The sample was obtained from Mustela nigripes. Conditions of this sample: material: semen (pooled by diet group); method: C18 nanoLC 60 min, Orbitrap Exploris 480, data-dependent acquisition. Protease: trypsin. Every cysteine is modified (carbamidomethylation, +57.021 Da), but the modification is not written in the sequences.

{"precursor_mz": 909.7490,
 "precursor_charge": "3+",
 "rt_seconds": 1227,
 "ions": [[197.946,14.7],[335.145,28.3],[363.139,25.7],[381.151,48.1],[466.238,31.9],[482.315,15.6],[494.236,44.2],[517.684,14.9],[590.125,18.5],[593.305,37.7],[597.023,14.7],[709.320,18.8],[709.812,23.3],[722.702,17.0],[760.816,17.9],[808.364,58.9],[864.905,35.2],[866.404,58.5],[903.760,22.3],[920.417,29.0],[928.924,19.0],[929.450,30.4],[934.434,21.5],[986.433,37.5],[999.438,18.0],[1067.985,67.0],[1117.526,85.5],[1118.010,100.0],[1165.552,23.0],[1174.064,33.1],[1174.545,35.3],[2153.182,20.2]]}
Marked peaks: 934.434 is y7 | 709.320 is y12²⁺ | 808.364 is y14²⁺ | 864.905 is y15²⁺ | 928.924 is y16²⁺ | 986.433 is y17²⁺ | 1067.985 is y18²⁺ | 1117.526 is y19²⁺ | 1174.064 is y20²⁺ | 381.151 is b4 | 494.236 is b5 | 593.305 is b6 | 999.438 is b9 | 920.417 is y16-NH3²⁺ | 1165.552 is y20-NH3²⁺ | 363.139 is b4-H2O | 466.238 is a5 | 903.760 is parent-H2O³⁺
Interpretation: EGGHIVYDQLPTPSSPDESEREER
ID confidence: very likely, 90%
Mods: none
Molecular formula: C114H175N33O45
Error: -6.2 ppm
Intensity explained: 62%
Cleavages seen: 9 of 23
Observed mass: 2726.225 Da